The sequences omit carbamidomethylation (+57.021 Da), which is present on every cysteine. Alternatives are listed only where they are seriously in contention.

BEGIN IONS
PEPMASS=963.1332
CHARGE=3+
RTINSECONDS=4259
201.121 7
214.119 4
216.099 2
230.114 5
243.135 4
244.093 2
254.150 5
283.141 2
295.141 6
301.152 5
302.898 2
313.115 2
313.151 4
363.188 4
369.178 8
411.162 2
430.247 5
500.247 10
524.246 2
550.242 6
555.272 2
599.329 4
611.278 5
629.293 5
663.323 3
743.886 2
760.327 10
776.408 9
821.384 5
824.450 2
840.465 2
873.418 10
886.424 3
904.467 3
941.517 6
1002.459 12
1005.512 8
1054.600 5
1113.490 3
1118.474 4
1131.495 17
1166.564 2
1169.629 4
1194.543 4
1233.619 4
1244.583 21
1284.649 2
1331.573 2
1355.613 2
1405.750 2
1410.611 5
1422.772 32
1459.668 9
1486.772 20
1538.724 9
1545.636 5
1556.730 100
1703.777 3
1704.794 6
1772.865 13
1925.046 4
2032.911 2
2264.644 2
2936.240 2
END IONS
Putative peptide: VTAGAGNGIIENSFPSQLEELMEHTDK (fairly confident, 90%)
PTMs: none | Formula: C123H195N33O45S | Theoretical neutral mass: 2886.3706 Da | Cleavages seen: 12 of 26 | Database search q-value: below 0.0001 | Observed mass: 2886.378 Da
Identified fragments:
| m/z | ion |
|---|---|
| 201.121 | b2 |
| 216.099 | SQ internal |
| 230.114 | TAG internal |
| 243.135 | IE internal |
| 244.093 | EN internal |
| 254.150 | b3-H2O |
| 295.141 | PSQ-H2O internal |
| 301.152 | TAGA internal |
| 313.151 | PSQ internal |
| 363.188 | y3 |
| 500.247 | y4 |
| 611.278 | b8-NH3 |
| 629.293 | y5 |
| 760.327 | y6 |
| 873.418 | y7 |
| 1002.459 | y8 |
| 1113.490 | y9-H2O |
| 1131.495 | y9 |
| 1166.564 | b13-H2O |
| 1244.583 | y10 |
| 1355.613 | y11-NH3 |
| 1459.668 | y12 |
| 1538.724 | y13-H2O |
| 1556.730 | y13 |
| 1703.777 | y14 |

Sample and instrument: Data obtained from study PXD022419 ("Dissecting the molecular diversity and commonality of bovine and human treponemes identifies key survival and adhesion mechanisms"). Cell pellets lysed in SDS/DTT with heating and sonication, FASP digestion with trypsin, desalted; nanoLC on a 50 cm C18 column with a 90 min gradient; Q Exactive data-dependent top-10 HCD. Experimental condition: organism: Treponema phagedenis; material: cell pellet. Protease for the digest: trypsin. Spectra were acquired on Q Exactive.